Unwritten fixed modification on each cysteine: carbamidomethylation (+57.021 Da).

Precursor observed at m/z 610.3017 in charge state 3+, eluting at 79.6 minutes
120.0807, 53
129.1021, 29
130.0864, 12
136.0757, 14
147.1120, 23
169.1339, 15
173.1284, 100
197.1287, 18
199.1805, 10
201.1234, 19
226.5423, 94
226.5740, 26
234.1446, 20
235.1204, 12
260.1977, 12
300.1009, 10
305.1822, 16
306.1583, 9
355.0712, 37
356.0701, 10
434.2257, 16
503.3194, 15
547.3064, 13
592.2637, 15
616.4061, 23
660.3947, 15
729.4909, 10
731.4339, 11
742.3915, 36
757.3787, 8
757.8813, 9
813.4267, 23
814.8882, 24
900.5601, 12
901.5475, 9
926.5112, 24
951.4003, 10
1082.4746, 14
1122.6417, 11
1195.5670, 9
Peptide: SLDDRFGCFALIEASK - 99%
PTMs: only the fixed ones
Calculated monoisotopic mass: 1827.8825 Da
Intensity explained: 45%
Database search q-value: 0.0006
Residues the ladder does not order: S1-L2, D4-C8
Annotation:
  120.0807 imm. F
  129.1021 y(1)-H2O
  130.0864 y(1)-NH3
  147.1120 y(1)
  173.1284 a(2)
  201.1234 b(2)
  234.1446 y(2)
  305.1822 y(3)
  434.2257 y(4)
  547.3064 y(5)
  660.3947 y(6)
  731.4339 y(7)
  757.3787 y(13) 2+
  757.8813 y(13) 2+ 13C
  814.8882 y(14) 2+
  951.4003 b(8)

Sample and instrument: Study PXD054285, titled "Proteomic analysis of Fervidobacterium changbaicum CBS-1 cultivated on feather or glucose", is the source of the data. The origin of the sample is Fervidobacterium changbaicum. Bead-beating protein extraction, short SDS-PAGE migration, single band excision, cysteine alkylation, trypsin digestion; Exploris 480 data-dependent acquisition, label-free spectral counting. Experimental condition: strain: CBS-1; genome: CP026721. The enzyme used for digestion was trypsin. The experiment used Orbitrap Exploris 480 as its mass spectrometer.